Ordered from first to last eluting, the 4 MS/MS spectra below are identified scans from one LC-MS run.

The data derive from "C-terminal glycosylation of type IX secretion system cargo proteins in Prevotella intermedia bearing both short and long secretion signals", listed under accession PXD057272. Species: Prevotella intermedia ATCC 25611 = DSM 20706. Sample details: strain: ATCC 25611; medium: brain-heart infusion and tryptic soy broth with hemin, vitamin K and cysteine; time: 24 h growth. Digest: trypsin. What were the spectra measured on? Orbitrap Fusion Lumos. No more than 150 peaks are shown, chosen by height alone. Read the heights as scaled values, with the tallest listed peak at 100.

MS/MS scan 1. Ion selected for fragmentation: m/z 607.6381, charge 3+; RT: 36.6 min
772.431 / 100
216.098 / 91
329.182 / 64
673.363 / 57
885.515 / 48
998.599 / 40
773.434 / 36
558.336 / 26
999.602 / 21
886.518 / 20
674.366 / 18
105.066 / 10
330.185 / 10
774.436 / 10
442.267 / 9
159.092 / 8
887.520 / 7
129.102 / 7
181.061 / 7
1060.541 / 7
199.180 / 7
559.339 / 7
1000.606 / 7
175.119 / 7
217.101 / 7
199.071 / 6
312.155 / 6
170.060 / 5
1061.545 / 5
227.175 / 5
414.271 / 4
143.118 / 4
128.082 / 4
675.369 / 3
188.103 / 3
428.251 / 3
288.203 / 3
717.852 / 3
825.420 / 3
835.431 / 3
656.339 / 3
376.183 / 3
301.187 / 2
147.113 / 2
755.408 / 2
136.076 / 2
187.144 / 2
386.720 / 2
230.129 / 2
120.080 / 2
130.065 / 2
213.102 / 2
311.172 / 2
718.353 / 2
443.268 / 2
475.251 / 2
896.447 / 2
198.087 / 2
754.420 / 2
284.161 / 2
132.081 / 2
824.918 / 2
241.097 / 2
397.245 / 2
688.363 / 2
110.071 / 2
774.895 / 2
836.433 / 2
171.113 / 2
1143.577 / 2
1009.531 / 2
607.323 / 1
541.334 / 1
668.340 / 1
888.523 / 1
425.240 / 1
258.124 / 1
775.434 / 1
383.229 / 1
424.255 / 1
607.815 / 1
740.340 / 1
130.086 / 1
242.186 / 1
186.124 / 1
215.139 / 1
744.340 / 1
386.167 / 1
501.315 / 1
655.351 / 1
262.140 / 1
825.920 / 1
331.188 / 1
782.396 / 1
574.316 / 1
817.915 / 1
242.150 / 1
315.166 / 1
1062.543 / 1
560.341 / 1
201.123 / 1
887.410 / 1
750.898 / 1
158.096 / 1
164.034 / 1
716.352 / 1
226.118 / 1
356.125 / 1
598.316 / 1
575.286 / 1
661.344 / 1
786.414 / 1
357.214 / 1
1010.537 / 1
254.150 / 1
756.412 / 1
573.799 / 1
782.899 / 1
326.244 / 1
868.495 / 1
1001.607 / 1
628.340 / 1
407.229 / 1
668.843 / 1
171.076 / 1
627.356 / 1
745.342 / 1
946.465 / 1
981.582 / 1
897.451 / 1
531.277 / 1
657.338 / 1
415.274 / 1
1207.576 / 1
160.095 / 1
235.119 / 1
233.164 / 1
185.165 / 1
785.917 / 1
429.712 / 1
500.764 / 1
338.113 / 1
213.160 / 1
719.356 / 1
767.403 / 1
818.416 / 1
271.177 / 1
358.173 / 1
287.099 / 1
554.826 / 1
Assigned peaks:
* 120.080 = Imm-F
* 129.102 = y1-H2O+
* 130.086 = y1-NH3+
* 147.113 = y1+
* 159.092 = Imm-W
* 160.095 = Imm-W isotope
* 230.129 = a2+
* 258.124 = b2+
* 262.140 = y2+
* 358.173 = y3-H2O+
* 376.183 = y3+
* 429.712 = b7++
* 475.251 = y4+
* 574.316 = y5+
* 668.340 = y11++
* 668.843 = y11++ isotope
* 688.363 = y6+
* 744.340 = b6-NH3+
* 745.342 = b6-NH3+ isotope
* 782.396 = y13++
* 782.899 = y13++ isotope
* 785.917 = y14-CH4SO++
* 786.414 = y14-CH4SO++ isotope
* 817.915 = y14++
* 818.416 = y14++ isotope
* 835.431 = y7+
* 836.433 = y7+ isotope
* 946.465 = y8-NH3+
* 1060.541 = y9+
* 1061.545 = y9+ isotope
* 1062.543 = y9+ 2nd isotope
* 1143.577 = y10-CH4SO+
* 1207.576 = y10+
Match: WADIKM(+15.99)PQFNVVNDK
ID confidence: highly likely
Monoisotopic mass: 1819.8927 Da
Error: -0.1 ppm
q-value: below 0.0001

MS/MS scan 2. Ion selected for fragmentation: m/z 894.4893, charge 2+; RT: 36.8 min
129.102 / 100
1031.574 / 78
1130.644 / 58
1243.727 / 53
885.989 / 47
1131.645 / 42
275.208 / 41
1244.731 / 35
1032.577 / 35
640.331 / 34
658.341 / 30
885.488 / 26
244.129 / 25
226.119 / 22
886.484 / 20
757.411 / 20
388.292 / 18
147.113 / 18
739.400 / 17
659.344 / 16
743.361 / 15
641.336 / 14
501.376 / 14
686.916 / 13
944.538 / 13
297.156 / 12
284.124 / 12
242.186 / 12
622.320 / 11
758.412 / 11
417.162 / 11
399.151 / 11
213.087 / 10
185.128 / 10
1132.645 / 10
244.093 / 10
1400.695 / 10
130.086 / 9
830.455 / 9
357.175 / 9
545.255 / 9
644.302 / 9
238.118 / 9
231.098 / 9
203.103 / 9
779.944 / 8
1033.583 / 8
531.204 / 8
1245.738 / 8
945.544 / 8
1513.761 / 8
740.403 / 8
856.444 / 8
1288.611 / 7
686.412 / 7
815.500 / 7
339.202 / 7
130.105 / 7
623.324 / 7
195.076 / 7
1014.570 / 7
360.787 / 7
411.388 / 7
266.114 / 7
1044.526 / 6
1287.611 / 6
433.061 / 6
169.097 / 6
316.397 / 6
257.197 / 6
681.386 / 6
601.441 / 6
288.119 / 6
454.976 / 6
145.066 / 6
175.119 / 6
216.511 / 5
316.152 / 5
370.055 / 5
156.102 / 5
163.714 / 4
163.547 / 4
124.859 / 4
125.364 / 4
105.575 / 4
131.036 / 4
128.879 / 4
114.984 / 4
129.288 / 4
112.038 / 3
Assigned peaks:
* 129.102 = y1-H2O+
* 130.086 = y1-NH3+
* 130.105 = y1-H2O+ isotope
* 147.113 = y1+
* 203.103 = a2+
* 213.087 = b2-H2O+
* 231.098 = b2+
* 242.186 = internal KL
* 244.093 = internal NE
* 244.129 = internal DK
* 257.197 = y2-H2O+
* 275.208 = y2+
* 284.124 = b3-H2O+
* 288.119 = internal TAD
* 316.152 = internal VSE
* 357.175 = internal NEL
* 388.292 = y3+
* 399.151 = b4-H2O+
* 417.162 = b4+
* 501.376 = y4+
* 545.255 = b5+
* 640.331 = b6-H2O+
* 641.336 = b6-H2O+ isotope
* 644.302 = b12++
* 658.341 = b6+
* 659.344 = b6+ isotope
* 686.412 = y12++
* 739.400 = b7-H2O+
* 740.403 = b7-H2O+ isotope
* 757.411 = b7+
* 758.412 = b7+ isotope
* 815.500 = y7+
* 885.488 = parent-H2O++
* 885.989 = parent-H2O++ isotope
* 886.484 = parent-H2O++ 2nd isotope
* 944.538 = y8+
* 945.544 = y8+ isotope
* 1031.574 = y9+
* 1032.577 = y9+ isotope
* 1033.583 = y9+ 2nd isotope
* 1044.526 = b10+
* 1130.644 = y10+
* 1131.645 = y10+ isotope
* 1132.645 = y10+ 2nd isotope
* 1243.727 = y11+
* 1244.731 = y11+ isotope
* 1245.738 = y11+ 2nd isotope
* 1287.611 = b12+
* 1288.611 = b12+ isotope
* 1400.695 = b13+
* 1513.761 = b14+
Match: ETADKLVSEANELIKK
ID confidence: almost certain
Monoisotopic mass: 1786.9676 Da
Error: -2.0 ppm
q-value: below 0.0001

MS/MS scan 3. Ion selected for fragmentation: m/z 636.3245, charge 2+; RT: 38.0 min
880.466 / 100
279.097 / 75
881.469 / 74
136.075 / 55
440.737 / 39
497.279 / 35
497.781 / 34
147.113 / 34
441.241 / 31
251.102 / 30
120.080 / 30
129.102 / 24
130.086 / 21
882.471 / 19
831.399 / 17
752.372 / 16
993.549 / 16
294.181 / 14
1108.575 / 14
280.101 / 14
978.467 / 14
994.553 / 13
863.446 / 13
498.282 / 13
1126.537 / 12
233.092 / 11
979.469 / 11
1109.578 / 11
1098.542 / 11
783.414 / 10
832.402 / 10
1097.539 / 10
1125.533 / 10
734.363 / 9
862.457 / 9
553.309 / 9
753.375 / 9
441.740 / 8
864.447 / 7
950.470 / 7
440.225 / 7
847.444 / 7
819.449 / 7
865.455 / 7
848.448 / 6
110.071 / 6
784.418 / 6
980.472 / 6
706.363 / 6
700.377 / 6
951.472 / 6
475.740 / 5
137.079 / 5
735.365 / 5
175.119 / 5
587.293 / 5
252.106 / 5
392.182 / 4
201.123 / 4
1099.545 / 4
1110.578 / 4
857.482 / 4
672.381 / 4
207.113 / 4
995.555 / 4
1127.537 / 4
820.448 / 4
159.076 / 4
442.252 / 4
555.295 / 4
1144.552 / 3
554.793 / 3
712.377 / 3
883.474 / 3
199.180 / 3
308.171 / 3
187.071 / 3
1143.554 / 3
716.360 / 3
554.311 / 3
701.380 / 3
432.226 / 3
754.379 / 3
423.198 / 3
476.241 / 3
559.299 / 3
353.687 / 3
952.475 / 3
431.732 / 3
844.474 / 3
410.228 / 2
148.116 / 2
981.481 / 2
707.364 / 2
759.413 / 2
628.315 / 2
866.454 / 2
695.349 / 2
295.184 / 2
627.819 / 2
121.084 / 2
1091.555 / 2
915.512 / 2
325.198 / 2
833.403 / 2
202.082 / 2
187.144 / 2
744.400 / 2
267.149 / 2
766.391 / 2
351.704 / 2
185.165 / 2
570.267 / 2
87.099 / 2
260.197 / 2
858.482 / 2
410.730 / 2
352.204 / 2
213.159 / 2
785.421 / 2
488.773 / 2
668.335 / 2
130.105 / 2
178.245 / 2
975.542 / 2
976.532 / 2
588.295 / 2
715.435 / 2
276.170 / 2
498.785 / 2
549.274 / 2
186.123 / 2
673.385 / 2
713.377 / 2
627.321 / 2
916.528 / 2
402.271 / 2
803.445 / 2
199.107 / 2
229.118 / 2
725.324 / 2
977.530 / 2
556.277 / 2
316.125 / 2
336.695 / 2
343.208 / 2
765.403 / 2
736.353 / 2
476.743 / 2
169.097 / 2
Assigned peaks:
* 120.080 = Imm-F
* 121.084 = Imm-F isotope
* 129.102 = y1-H2O+
* 130.086 = y1-NH3+
* 130.105 = y1-H2O+ isotope
* 136.075 = Imm-Y
* 137.079 = Imm-Y isotope
* 147.113 = y1+
* 148.116 = y1+ isotope
* 169.097 = internal PA
* 201.123 = internal DL-CO
* 229.118 = internal DL
* 251.102 = a2+
* 252.106 = a2+ isotope
* 276.170 = y2-H2O+
* 279.097 = b2+
* 280.101 = b2+ isotope
* 294.181 = y2+
* 295.184 = y2+ isotope
* 325.198 = internal PAR
* 392.182 = b3+
* 431.732 = y7-H2O++
* 432.226 = y7-NH3++
* 440.225 = internal PARD
* 440.737 = y7++
* 441.241 = y7++ isotope
* 441.740 = y7++ 2nd isotope
* 497.279 = y8++
* 497.781 = y8++ isotope
* 498.282 = y8++ 2nd isotope
* 498.785 = y8++ 3rd isotope
* 554.793 = y9++
* 555.295 = y9++ isotope
* 556.277 = y4+
* 587.293 = internal PARDF
* 588.295 = internal PARDF isotope
* 627.321 = parent-H2O++
* 627.819 = parent-H2O++ isotope
* 695.349 = y5-NH3+
* 712.377 = y5+
* 713.377 = y5+ isotope
* 734.363 = internal PARDFF
* 735.365 = internal PARDFF isotope
* 765.403 = y6-H2O+
* 766.391 = y6-NH3+
* 783.414 = y6+
* 784.418 = y6+ isotope
* 785.421 = y6+ 2nd isotope
* 831.399 = b7+
* 832.402 = b7+ isotope
* 833.403 = b7+ 2nd isotope
* 862.457 = y7-H2O+
* 863.446 = y7-NH3+
* 864.447 = y7-NH3+ isotope
* 865.455 = y7-NH3+ 2nd isotope
* 866.454 = y7-NH3+ 3rd isotope
* 880.466 = y7+
* 881.469 = y7+ isotope
* 882.471 = y7+ 2nd isotope
* 883.474 = y7+ 3rd isotope
* 950.470 = a8+
* 951.472 = a8+ isotope
* 952.475 = a8+ 2nd isotope
* 975.542 = y8-H2O+
* 976.532 = y8-NH3+
* 977.530 = y8-NH3+ isotope
* 978.467 = b8+
* 979.469 = b8+ isotope
* 980.472 = b8+ 2nd isotope
* 981.481 = b8+ 3rd isotope
* 993.549 = y8+
* 994.553 = y8+ isotope
* 995.555 = y8+ 2nd isotope
* 1091.555 = y9-NH3+
* 1097.539 = a9+
* 1098.542 = a9+ isotope
* 1099.545 = a9+ 2nd isotope
* 1108.575 = y9+
* 1109.578 = y9+ isotope
* 1110.578 = y9+ 2nd isotope
* 1125.533 = b9+
* 1126.537 = b9+ isotope
* 1127.537 = b9+ 2nd isotope
Match: YDLPARDFFK
ID confidence: almost certain
Monoisotopic mass: 1270.6346 Da
Error: -0.1 ppm
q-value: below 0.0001

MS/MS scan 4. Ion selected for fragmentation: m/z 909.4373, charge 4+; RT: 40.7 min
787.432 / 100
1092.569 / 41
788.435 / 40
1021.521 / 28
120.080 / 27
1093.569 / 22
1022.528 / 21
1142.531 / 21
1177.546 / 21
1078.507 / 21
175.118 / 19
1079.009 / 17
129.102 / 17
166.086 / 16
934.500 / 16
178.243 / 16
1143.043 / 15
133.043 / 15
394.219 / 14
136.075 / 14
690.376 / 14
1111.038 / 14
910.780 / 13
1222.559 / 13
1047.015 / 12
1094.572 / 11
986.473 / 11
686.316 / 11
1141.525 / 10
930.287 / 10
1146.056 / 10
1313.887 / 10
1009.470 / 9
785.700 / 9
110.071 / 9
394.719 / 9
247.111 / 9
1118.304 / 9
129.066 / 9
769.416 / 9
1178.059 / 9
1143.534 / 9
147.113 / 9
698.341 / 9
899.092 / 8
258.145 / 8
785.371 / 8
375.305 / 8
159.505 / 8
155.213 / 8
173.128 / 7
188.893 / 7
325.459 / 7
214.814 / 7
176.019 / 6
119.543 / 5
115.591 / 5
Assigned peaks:
* 110.071 = Imm-H
* 120.080 = Imm-F
* 133.043 = Imm-C(cam)
* 136.075 = Imm-Y
* 175.118 = y1+
* 247.111 = b2+
* 258.145 = internal VAS
* 394.219 = y7++
* 394.719 = y7++ isotope
* 690.376 = y6+
* 769.416 = y7-H2O+
* 787.432 = y7+
* 788.435 = y7+ isotope
* 934.500 = y8+
* 1021.521 = y9+
* 1022.528 = y9+ isotope
* 1078.507 = b19++
* 1079.009 = b19++ isotope
* 1092.569 = y10+
* 1093.569 = y10+ isotope
* 1094.572 = y10+ 2nd isotope
* 1142.531 = b20++
* 1222.559 = b21++
Match: VM(+15.99)LIGHVGKDPEVHYYDADQC(+57.02)VASFPLATTER
ID confidence: highly likely
Monoisotopic mass: 3633.7232 Da
Error: -0.9 ppm
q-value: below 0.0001